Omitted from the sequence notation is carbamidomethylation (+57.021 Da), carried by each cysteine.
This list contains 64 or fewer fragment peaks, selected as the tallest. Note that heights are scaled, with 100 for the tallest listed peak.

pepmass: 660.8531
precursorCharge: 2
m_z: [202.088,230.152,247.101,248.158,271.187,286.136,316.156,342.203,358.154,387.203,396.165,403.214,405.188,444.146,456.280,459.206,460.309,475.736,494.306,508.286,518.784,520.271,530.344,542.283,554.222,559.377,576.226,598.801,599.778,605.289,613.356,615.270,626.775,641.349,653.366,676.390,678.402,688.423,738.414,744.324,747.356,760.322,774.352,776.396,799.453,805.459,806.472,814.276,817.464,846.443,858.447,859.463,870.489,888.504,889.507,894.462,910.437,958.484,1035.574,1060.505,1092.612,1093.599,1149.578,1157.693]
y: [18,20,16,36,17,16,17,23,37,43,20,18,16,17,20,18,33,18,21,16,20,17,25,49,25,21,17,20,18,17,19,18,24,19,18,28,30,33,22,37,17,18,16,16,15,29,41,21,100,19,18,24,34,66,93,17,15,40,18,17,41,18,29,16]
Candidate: EVGFAEEVLVTK 99%
Mods: none | Theoretical neutral mass: 1319.6973 Da | Mass error: -4.3 ppm | Explained intensity: 31% | Cleavages seen: 8 of 11 | Taxon: Mus musculus | Order taken from the database: E1-V2, L9-V10, T11-K12
Fragment assignments: y7 = 817.464; y8 = 888.504; y10 = 1092.612; b7-H2O = 744.324; y2 = 248.158; y8-H2O = 870.489; y4 = 460.309; y6 = 688.423; EVL internal = 342.203; y5 = 559.377; y2-H2O = 230.152; y9 = 1035.574; b6-H2O = 615.270; b3 = 286.136; y7-H2O = 799.453

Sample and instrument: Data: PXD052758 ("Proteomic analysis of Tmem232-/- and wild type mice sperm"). Source species: Mus musculus. Recorded for this sample: material: sperm from caudal epididymis; time: 8 weeks old; multiplexed genotypes: Tmem232 knockout and wild type. Cleaved with trypsin. Instrument used: timsTOF Pro. These are deconvoluted peaks, so an ion of higher charge, the precursor included, can appear at its 1+ m/z.